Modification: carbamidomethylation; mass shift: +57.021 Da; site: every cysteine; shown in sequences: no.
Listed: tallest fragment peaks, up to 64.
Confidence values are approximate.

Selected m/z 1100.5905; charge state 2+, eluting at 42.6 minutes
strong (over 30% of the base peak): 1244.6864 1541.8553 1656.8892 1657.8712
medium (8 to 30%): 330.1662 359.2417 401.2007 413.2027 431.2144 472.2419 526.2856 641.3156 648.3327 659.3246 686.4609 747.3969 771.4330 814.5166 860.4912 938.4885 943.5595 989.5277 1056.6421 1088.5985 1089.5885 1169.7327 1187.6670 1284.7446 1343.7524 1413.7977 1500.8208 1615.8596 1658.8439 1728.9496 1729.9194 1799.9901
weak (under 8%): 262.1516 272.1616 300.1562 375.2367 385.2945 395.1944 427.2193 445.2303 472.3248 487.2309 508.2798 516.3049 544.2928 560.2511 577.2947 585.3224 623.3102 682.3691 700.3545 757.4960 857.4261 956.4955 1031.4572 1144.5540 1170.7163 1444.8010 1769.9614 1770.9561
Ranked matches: {"VETTLDPTVGVVELVASDISR": "99%"}
Mods: none
Chemical formula: C95H162N24O35
Calculated mass: 2199.1634 Da
Precursor mass error: +1.4 ppm
Share of listed intensity explained: 57%
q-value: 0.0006
Source protein: histidine kinase (MXAN_4053, Q1D542)
Species: Myxococcus xanthus
Interpreted peaks: 262.1516 = y2 | 330.1662 = b3 | 375.2367 = y3 | 413.2027 = b4-H2O | 427.2193 = internal TLDP | 431.2144 = b4 | 445.2303 = internal ETTL | 516.3049 = a5 | 526.2856 = b5-H2O | 544.2928 = b5 | 577.2947 = y5 | 641.3156 = b6-H2O | 648.3327 = y6 | 659.3246 = b6 | 747.3969 = y7 | 771.4330 = y15++ | 857.4261 = b8 | 860.4912 = y8 | 938.4885 = b9-H2O | 956.4955 = b9 | 989.5277 = y9 | 1088.5985 = y10 | 1187.6670 = y11 | 1244.6864 = y12 | 1343.7524 = y13 | 1444.8010 = y14 | 1541.8553 = y15 | 1656.8892 = y16 | 1769.9614 = y17 | 1770.9561 = y17 isotope

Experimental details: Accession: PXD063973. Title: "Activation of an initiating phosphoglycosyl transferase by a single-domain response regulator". The sample was obtained from Myxococcus xanthus DK 1622. Recorded for this sample: strain: DK1622 background; material: cells. Cleavage enzyme: trypsin. Instrument and fragmentation method: Orbitrap Exploris 480, HCD.